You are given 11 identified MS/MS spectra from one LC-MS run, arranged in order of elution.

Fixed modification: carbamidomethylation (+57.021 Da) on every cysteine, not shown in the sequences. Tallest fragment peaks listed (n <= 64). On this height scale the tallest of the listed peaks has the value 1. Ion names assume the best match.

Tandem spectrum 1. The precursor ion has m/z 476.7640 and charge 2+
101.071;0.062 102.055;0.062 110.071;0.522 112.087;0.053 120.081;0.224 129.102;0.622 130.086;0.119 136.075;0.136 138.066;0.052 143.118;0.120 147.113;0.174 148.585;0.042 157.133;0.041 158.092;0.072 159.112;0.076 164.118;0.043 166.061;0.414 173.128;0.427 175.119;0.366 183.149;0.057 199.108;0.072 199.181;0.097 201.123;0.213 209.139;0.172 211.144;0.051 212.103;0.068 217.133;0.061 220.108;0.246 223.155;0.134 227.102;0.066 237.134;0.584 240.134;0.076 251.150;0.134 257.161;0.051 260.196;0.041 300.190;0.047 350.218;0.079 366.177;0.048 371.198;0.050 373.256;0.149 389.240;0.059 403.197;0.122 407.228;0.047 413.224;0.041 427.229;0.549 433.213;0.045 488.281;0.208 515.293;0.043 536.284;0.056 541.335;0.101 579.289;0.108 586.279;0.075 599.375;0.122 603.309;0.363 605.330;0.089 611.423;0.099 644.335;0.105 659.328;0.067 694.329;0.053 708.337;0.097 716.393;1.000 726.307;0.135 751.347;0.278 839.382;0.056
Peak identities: y1 +R = 175.119, y3 +VV = 373.256, y4 +D = 488.281, y5 +D = 603.309, y6 +I = 716.393, y7²⁺ +H = 427.229, b2 +VH = 237.134, b3 +I = 350.218, y1-NH3 = 158.092, y2-NH3 = 257.161, y5-NH3 = 586.279, a2 = 209.139, internal HI-CO = 223.155, internal HI = 251.150, internal HID = 366.177, H immonium = 110.071, R-NH3 immonium = 112.087
Proposed sequence: VHIDDVVR
Match confidence: near certain
Mods: none | Molecular formula: C41H69N13O13 | Protein match: ER-bound oxygenase mpaB/mpaB'/Rubber oxygenase catalytic domain-containing protein (Rv0276, O53682)

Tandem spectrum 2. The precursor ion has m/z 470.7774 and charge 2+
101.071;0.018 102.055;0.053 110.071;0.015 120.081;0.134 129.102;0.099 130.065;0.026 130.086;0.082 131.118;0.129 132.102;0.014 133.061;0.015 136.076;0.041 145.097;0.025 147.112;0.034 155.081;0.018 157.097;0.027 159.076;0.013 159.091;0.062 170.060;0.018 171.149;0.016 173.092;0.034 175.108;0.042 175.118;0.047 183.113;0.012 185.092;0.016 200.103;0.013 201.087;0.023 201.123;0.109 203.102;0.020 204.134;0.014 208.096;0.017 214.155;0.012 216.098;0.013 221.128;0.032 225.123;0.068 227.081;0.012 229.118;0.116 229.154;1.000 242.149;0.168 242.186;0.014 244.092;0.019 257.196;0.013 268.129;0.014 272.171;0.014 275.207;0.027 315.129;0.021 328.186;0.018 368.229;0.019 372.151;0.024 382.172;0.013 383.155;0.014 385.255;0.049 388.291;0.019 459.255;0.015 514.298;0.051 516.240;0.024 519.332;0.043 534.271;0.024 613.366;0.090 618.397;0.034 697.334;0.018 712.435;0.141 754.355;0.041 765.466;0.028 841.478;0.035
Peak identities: y1 +R = 175.118, y3 +PL = 385.255, y4 +E = 514.298, y5 +V = 613.366, y6 +V = 712.435, y7 +E = 841.478, b2 +VE = 229.118, b3 +V = 328.186, y3-NH3 = 368.229, a2 = 201.123, E immonium = 102.055
Proposed sequence: VEVVEPLR
Match confidence: near certain
Mods: none | Molecular formula: C42H73N11O13 | Protein match: Conserved protein (Rv3169, O53319)
Probable co-eluting peptide: TTAENEFVMLKK, charge 3, m/z 470.91; its peaks: y1 = 147.112, b2 = 203.102, y2 = 275.207, y3 = 388.291, y4 = 519.332, y5 = 618.397, y6 = 765.466

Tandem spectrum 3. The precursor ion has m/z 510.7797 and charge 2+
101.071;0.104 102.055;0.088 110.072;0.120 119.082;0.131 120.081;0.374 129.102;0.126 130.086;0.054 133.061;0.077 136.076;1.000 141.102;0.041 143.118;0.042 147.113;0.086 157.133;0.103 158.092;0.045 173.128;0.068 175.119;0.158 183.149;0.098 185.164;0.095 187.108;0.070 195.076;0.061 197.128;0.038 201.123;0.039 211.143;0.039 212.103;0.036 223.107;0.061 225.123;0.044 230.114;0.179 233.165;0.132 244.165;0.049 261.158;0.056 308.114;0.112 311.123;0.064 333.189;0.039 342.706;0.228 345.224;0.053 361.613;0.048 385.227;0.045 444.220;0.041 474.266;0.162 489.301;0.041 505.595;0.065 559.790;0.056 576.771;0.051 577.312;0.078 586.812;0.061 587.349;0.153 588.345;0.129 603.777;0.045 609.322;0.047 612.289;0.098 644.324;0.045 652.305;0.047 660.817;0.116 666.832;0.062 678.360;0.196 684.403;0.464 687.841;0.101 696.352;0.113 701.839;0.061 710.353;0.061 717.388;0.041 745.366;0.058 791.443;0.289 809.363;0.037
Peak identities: y1 +R = 175.119, y3 +SA = 333.189, y5 +ML = 577.312, y6 +T = 678.360, y7 +L = 791.443, b2 +TQ = 230.114, y1-NH3 = 158.092, b2-H2O = 212.103, Q immonium = 101.071
Proposed sequence: TQLTMLSAR
Match confidence: very likely
Mods: none | Molecular formula: C42H77N13O14S | Protein match: Mce-family protein Mce1A (mce1A, Q79FZ9)

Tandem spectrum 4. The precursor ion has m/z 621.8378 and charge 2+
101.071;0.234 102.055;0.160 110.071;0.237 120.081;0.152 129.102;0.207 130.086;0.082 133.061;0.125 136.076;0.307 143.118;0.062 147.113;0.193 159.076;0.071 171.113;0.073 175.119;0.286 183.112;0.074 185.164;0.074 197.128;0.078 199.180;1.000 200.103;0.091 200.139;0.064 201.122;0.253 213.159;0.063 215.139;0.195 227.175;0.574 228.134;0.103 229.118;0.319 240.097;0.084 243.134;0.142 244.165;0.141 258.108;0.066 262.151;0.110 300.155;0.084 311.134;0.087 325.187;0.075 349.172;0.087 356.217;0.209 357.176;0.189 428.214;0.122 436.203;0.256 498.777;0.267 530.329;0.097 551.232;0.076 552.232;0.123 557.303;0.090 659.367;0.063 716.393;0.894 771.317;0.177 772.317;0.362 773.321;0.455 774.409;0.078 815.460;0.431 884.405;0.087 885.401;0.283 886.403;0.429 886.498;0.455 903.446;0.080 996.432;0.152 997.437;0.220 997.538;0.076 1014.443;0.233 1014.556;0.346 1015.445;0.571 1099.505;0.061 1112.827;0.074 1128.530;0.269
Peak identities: y1 +R = 175.119, y4 +LIE = 530.329, y5 +E = 659.367, y6 +G = 716.393, y7 +V = 815.460, y8 +A = 886.498, y9 +Q = 1014.556, b2 +VE = 229.118, b3 +Q = 357.176, b4 +A = 428.214, y9-NH3 = 997.538, y9-H2O²⁺ = 498.777, a2 = 201.122, internal AVG = 228.134, internal GEL = 300.155, Q immonium = 101.071, E immonium = 102.055
Proposed sequence: VEQAVGELIER
Match confidence: near certain
Mods: none | Molecular formula: C53H91N15O19 | Protein match: Endonuclease III (nth, P9WQ11)
Probable co-eluting peptide: ILEIGYDSSDK, charge 2, m/z 620.31; its peaks: y1 = 147.113, b2 = 227.175, y3 = 349.172, b3 = 356.217, y4 = 436.203, y5 = 551.232, y7 = 771.317

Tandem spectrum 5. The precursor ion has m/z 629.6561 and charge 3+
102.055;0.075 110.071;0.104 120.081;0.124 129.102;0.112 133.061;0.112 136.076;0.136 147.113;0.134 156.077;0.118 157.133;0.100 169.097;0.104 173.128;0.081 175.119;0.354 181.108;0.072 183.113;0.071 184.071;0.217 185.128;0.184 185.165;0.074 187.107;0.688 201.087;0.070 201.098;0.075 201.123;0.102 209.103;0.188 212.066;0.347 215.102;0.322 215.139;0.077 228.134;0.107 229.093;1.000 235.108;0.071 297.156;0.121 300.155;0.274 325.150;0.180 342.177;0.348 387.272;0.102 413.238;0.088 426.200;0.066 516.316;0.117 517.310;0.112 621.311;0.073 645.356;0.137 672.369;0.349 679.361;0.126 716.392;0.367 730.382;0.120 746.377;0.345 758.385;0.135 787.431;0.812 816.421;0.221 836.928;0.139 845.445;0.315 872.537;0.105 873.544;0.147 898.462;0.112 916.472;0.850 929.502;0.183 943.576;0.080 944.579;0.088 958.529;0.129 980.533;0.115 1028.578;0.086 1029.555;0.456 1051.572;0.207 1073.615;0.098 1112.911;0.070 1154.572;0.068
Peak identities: y1 +R = 175.119, y6 = 679.361, y7 +H = 816.421, y8 +L = 929.502, y9 +V = 1028.578, y12²⁺ +PAF = 672.369, y15²⁺ +VDD = 836.928, b2 +DV = 215.102, a2 = 187.107, H immonium = 110.071, F immonium = 120.081
Proposed sequence: DVVDDPAFVLHGNHPVR
Match confidence: very likely
Mods: none | Molecular formula: C84H127N25O25 | Protein match: Possible bifunctional enzyme long-chain acyl-CoA synthase and lipase (Rv1683, O33185)
Probable co-eluting peptide: NNLEAAEEIVR, charge 2, m/z 629.33; its peaks: b2 = 229.093, b3 = 342.177, y3 = 387.272, y4 = 516.316, y5 = 645.356, y6 = 716.392, y7 = 787.431, y8 = 916.472, y9 = 1029.555

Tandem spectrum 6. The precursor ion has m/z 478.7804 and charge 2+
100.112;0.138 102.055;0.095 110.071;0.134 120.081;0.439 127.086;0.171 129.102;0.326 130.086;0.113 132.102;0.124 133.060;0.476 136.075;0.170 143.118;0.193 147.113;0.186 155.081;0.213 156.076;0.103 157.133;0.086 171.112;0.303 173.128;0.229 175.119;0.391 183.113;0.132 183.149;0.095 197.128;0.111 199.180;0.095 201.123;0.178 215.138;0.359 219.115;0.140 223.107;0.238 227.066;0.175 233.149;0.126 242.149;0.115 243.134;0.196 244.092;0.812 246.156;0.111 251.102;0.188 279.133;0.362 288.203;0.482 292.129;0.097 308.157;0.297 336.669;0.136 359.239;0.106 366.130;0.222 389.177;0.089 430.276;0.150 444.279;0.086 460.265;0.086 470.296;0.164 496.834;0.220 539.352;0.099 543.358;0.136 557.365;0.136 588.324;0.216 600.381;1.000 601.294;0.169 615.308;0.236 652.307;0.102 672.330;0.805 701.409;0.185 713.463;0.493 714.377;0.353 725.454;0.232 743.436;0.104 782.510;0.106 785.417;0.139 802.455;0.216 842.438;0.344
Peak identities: y1 +R = 175.119, y2 +A = 246.156, y3 +I = 359.239, y4 +A = 430.276, y5 +L = 543.358, y6 +G = 600.381, y7 +I = 713.463, b2 +DQ = 244.092, b2-NH3 = 227.066, internal GLA = 242.149
Proposed sequence: DQIGLAIAR
Match confidence: near certain
Mods: none | Molecular formula: C41H73N13O13 | Protein match: Conserved protein (Rv0546c, O06412)
Probable co-eluting peptide: LGLGPDDLR, charge 2, m/z 478.26; its peaks: b2 = 171.112, y2 = 288.203, y5 = 615.308, y6 = 672.330, y7 = 785.417, y8 = 842.438

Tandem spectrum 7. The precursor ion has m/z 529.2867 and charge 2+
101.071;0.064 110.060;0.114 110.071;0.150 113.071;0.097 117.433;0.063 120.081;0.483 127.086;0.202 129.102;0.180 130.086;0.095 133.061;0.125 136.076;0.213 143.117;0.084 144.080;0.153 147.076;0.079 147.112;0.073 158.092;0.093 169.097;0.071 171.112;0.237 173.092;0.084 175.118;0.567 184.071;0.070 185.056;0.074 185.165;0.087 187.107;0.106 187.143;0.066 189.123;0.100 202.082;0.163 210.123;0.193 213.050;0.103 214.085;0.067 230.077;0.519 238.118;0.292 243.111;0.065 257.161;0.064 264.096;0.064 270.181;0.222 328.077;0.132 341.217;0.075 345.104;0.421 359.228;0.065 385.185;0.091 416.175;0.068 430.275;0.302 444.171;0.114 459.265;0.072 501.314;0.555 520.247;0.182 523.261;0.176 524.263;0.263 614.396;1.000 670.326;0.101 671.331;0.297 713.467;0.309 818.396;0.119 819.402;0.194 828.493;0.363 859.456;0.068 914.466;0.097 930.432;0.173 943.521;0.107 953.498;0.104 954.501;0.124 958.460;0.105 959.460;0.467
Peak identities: y1 +R = 175.118, y4 +GVV = 430.275, y5 +A = 501.314, y6 +L = 614.396, y7 +V = 713.467, y8 +D = 828.493, y9 +D = 943.521, b2 +ND = 230.077, b3 +D = 345.104, b4 +V = 444.171, y1-NH3 = 158.092, y2-NH3 = 257.161, b2-NH3 = 213.050, b3-NH3 = 328.077, a2 = 202.082, a4 = 416.175, internal VLAG = 341.217
Proposed sequence: NDDVLAGVVR
Match confidence: near certain
Mods: none | Molecular formula: C44H76N14O16 | Protein match: Coenzyme A biosynthesis bifunctional protein CoaBC (coaBC, P9WNZ1)

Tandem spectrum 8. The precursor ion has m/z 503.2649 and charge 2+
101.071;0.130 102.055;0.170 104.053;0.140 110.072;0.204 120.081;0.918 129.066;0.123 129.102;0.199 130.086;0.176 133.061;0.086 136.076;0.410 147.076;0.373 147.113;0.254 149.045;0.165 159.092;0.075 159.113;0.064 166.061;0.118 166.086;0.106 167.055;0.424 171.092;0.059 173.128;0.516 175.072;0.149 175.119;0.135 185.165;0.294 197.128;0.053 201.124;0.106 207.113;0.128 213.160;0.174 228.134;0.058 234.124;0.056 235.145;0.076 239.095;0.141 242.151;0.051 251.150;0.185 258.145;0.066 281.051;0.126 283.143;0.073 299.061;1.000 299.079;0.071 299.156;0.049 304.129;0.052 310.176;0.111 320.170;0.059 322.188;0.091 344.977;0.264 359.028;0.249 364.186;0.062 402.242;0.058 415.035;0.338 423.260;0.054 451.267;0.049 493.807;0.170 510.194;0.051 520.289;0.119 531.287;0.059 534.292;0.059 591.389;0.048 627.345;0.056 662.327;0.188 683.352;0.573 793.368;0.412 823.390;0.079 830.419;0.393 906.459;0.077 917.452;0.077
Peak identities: y1 +R = 175.119, y3 +LN = 402.242, y4 +E = 531.287, y5 +M = 662.327, y6 +M = 793.368, y7 +L = 906.459, b2 +VL = 213.160, a2 = 185.165, E immonium = 102.055, M immonium = 104.053
Proposed sequence: VLMMELNR
Match confidence: very likely
Mods: none | Molecular formula: C42H76N12O12S2 | Protein match: NADH-quinone oxidoreductase subunit D (nuoD, P9WJH5)

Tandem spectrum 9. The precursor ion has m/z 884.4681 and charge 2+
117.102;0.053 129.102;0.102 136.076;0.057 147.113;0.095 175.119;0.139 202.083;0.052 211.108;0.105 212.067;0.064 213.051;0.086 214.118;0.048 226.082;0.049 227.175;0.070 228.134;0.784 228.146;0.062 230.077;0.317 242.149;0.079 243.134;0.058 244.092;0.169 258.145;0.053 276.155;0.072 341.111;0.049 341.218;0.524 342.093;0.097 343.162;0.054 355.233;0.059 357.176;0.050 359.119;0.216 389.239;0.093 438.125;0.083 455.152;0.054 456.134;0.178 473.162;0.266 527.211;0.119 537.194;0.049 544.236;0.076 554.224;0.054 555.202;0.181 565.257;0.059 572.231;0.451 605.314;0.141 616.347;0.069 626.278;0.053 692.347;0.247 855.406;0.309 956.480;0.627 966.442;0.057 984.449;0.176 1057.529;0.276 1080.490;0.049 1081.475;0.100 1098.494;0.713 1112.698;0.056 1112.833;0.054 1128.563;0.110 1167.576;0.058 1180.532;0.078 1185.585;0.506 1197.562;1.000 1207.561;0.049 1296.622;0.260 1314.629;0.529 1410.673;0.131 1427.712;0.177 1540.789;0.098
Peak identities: y1 +R = 175.119, y6 = 616.347, y9 +PEN = 956.480, y10 +T = 1057.529, y11 +A = 1128.563, y12 +G = 1185.585, y13 +E = 1314.629, y14 +I = 1427.712, y15 +L = 1540.789, b2 +VQ = 228.134, b3 +L = 341.218, y12-H2O = 1167.576, y13-H2O = 1296.622, y14-NH3 = 1410.673, b2-NH3 = 211.108, internal AAA = 214.118, internal QLI = 355.233
Proposed sequence: VQLIEGATPENAAALDR
Match confidence: near certain
Mods: none | Molecular formula: C75H126N22O27 | Protein match: Putative lipoprotein LppK (lppK, P9WK75)
Probable co-eluting peptide: DNENVVNEYSSELEK, charge 2, m/z 884.90; its peaks: y1 = 147.113, b2 = 230.077, y2 = 276.155, b3 = 359.119, y3 = 389.239, b4 = 473.162, b5 = 572.231, y5 = 605.314, y6 = 692.347, y7 = 855.406, y8 = 984.449, y9 = 1098.494, y10 = 1197.562

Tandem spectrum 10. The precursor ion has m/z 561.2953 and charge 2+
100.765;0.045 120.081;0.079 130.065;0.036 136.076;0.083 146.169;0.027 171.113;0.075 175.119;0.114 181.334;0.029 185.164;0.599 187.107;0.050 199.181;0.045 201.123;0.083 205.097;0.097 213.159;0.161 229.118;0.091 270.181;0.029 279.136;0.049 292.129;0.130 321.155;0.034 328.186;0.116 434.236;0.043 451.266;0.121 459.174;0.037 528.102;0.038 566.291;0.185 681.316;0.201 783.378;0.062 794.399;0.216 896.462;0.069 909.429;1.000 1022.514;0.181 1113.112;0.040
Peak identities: y1 +R = 175.119, y3 +LY = 451.266, y4 +D = 566.291, y5 +D = 681.316, y6 +I = 794.399, y7 +D = 909.429, y8 +L = 1022.514, b2 +VL = 213.159, b3 +D = 328.186, y2-NH3 = 321.155, y3-NH3 = 434.236, a2 = 185.164, internal LD-CO = 201.123, internal LD = 229.118, internal DIDD = 459.174, Y immonium = 136.076
Proposed sequence: VLDIDDLYR
Match confidence: near certain
Mods: none | Molecular formula: C50H80N12O17 | Protein match: 2-oxoadipate dioxygenase/decarboxylase (Rv3292, P9WL01)

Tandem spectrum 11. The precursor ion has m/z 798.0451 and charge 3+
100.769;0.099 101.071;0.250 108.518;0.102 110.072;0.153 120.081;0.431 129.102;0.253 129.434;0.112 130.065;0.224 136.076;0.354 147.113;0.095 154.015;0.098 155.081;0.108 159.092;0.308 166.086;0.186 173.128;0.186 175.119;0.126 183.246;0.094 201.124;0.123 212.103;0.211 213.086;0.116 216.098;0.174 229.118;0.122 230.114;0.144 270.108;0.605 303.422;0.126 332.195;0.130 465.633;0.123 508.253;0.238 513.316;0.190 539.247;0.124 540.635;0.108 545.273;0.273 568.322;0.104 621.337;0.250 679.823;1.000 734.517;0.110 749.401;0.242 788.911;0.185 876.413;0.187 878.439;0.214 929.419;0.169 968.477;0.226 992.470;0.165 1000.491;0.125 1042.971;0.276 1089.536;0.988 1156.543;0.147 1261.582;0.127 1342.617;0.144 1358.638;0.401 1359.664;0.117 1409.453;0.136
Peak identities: y1 +R = 175.119, y4 +TMT = 508.253, y5 +I = 621.337, y6 +Q = 749.401, y7 +E = 878.439, y8 +N = 992.470, y9 +P = 1089.536, y9²⁺ = 545.273, y11 +GD = 1261.582, y12 +P = 1358.638, y12²⁺ = 679.823, b2 +VT = 201.124, a2 = 173.128, internal PG = 155.081, internal PN = 212.103, internal DP = 213.086, internal SAA = 230.114, internal PGD = 270.108, Q immonium = 101.071, W immonium = 159.092
Proposed sequence: VTTSAAM[Oxidation]WGLPGDPNEQITMTR
Match confidence: very likely
Mods: oxidation on M7 | Molecular formula: C101H162N28O35S2 | Protein match: Probable conserved membrane protein (Rv0227c, P96409)

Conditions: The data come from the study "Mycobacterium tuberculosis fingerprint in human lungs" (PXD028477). Species in the dataset: Homo sapiens and Mycobacterium tuberculosis H37Rv. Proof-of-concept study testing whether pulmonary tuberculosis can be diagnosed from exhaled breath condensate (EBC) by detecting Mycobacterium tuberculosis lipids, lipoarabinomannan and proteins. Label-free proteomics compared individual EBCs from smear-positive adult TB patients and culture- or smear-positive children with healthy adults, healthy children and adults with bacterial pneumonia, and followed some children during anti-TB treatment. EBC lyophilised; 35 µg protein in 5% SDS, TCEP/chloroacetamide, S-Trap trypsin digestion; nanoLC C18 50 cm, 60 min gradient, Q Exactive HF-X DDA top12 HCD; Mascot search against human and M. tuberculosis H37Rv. The sample: material: exhaled breath condensate; extract: total protein, trypsin digest. Proteins were proteolysed with trypsin. The instrument in this experiment was Q Exactive HF-X.